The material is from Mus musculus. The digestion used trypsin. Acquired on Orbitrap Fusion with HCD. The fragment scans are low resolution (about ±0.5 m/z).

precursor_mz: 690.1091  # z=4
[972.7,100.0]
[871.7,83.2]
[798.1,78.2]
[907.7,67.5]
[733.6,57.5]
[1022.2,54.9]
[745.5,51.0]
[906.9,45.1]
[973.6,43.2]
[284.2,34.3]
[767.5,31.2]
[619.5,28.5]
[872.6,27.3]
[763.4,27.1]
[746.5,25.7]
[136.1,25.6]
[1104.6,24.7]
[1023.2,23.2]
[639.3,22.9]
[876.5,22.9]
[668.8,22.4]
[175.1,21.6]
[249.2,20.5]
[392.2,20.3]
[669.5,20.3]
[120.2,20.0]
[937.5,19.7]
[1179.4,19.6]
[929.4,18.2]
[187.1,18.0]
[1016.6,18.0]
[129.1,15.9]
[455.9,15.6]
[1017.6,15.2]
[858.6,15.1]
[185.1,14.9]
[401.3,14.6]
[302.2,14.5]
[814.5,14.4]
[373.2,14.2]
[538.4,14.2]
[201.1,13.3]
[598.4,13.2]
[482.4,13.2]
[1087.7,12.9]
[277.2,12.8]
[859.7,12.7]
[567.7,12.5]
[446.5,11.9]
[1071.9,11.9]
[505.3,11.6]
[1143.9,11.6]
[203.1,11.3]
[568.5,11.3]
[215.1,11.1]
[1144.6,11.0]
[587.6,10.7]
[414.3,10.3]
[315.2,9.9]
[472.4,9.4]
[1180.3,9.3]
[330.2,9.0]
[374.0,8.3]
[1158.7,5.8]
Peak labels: 175.1: y1; 538.4: y4; 619.5: y10++; 733.6: y12++; 798.1: y13++; 871.7: y14++; 906.9: y15++; 972.7: y16++; 1022.2: y17++; 1071.9: y18++; 1143.9: y20++; 1179.4: y21++; 302.2: b3; 401.3: b4; 472.4: b5; 814.5: b9; 1016.6: b11; 284.2: b3-H2O; 598.4: b7-H2O; 120.2: F immonium
Proposed peptide: STLVAGSVVMAFEEVCPDRIDLIHR
Probability correct: 0.99
Modifications: none | Chemical formula: C120H197N33O37S2 | Precursor error: +3.0 ppm | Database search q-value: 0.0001 | Protein match: AP-3 complex subunit beta-1 (Ap3b1, Q9Z1T1) | Position in protein: 200-224 | Organism: Mus musculus | Observed mass: 2756.407 Da | Order not shown by the fragments: S1-L3, G6-S7, E14-V15, C16-D21, L22-H24